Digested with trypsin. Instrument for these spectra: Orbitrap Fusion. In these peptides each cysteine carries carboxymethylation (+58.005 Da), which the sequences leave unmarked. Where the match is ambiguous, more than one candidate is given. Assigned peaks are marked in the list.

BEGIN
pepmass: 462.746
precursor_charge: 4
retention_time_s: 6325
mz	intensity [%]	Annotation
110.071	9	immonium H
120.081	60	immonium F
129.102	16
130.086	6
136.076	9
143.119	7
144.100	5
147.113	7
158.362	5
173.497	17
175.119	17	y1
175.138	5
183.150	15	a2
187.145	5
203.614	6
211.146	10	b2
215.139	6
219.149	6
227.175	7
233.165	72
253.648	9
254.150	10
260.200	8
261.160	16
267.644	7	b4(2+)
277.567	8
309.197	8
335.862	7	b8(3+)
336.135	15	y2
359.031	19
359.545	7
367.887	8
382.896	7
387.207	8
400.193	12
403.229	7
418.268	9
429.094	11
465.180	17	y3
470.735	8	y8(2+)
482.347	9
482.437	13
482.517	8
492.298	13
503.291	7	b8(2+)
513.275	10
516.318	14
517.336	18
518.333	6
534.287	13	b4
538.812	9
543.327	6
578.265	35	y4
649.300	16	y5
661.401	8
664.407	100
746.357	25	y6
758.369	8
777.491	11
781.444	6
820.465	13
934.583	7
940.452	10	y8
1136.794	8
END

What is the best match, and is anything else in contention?
PLWHVFKPPPALECR (firm)

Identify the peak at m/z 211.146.
The ion b2 gives the peak at m/z 211.146; it corresponds to the first 2 residues (PL), charge 1+.

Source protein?
Rho-associated protein kinase 1 (ROCK1, Q13464), residues 1248 to 1262.